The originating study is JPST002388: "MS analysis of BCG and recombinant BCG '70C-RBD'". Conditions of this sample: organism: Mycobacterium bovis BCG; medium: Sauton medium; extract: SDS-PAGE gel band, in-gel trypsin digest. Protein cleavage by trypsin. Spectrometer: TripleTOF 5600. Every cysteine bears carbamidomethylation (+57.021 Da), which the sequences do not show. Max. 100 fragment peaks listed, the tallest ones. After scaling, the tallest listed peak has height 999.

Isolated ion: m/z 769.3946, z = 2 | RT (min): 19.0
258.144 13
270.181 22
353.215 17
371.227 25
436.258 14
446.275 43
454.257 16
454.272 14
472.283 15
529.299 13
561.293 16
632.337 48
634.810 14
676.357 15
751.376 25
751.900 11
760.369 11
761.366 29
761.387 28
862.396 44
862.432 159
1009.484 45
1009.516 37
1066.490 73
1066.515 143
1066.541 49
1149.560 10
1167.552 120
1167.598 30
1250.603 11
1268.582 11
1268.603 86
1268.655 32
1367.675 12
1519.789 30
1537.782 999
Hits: {"LGVTTGFTEADTVAR": 0.99}
Molecular formula: C66H108N18O24; Calculated mass: 1536.7784 Da; Precursor mass error: -2.4 ppm; Share of listed intensity explained: 82%; Cleavages seen: 10 of 14; Order not fixed by the main ion series: L1-G2, T12-R15
Labelled peaks: 1537.782 [precursor] | 862.432 [y8] | 1066.515 [y10] | 1167.552 [y11] | 1268.603 [y12] | 632.337 [y6] | 1009.484 [y9] | 446.275 [y4] | 761.387 [y7] | 371.227 [b4] | 270.181 [b3] | 353.215 [b4-H2O] | 561.293 [y5] | 472.283 [b5] | 676.357 [b7] | 454.272 [b5-H2O] | 634.810 [y12++] | 529.299 [b6] | 258.144 [int. GVT] | 1367.675 [y13] | 760.369 [precursor-H2O++] | 1250.603 [y12-H2O] | 1149.560 [y11-H2O]